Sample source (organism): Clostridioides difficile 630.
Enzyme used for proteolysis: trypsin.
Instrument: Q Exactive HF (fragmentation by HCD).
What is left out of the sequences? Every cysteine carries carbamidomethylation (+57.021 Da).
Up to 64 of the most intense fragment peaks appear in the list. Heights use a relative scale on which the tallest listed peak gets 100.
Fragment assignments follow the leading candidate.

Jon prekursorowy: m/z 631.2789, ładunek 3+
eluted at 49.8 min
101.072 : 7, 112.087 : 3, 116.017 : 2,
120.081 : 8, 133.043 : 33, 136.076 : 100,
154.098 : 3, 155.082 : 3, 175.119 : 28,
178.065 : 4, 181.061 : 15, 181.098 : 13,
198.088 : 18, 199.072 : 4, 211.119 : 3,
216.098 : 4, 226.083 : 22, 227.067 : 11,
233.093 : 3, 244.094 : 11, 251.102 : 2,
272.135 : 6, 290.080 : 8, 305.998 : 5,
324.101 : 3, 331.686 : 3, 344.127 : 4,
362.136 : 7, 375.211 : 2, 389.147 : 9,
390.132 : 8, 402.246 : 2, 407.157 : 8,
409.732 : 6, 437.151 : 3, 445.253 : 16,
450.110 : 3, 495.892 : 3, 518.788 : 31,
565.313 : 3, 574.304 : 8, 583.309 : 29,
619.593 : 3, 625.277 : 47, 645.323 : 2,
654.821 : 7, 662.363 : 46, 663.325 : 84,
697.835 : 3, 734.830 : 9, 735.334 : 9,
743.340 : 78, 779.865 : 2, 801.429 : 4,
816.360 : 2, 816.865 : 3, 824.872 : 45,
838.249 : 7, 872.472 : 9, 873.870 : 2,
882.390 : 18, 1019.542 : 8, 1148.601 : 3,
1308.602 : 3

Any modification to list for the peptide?
No.

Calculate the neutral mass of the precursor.
Subtract 1.00728 from the m/z and multiply the result by 3: 1890.815 Da.

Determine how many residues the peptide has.
14 residues in total.

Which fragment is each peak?
mz,ion
175.119,y1
402.246,y3
565.313,y4
662.363,y5
331.686,y5 2+
409.732,y6 2+
445.253,y7 2+
518.788,y8 2+
583.309,y9 2+
663.325,y10 2+
743.340,y11 2+
824.872,y12 2+
882.390,y13 2+
244.094,b2
407.157,b3
272.135,y2-NH3
801.429,y6-NH3
872.472,y7-NH3
1019.542,y8-NH3
574.304,y9-H2O 2+
734.830,y11-NH3 2+
816.360,y12-NH3 2+
873.870,y13-NH3 2+
226.083,b2-H2O
227.067,b2-NH3
389.147,b3-H2O
390.132,b3-NH3
838.249,b6-H2O
101.072,a1
216.098,a2
625.277,prec-H2O 3+
290.080,int. CE
324.101,int. YC
437.151,int. CEF
450.110,int. CCE
112.087,immonium R-NH3
120.081,immonium F
133.043,immonium C(cam)
136.076,immonium Y
735.334,y11-NH3 2+ isotope
816.865,y12-NH3 2+ isotope

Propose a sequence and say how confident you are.
QDYCCEFARPYINR [near certain, 99%]

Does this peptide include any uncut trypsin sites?
No.

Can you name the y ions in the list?
y1, y3, y4, y5, y6, y7, y8, y9, y10, y11, y12 and y13.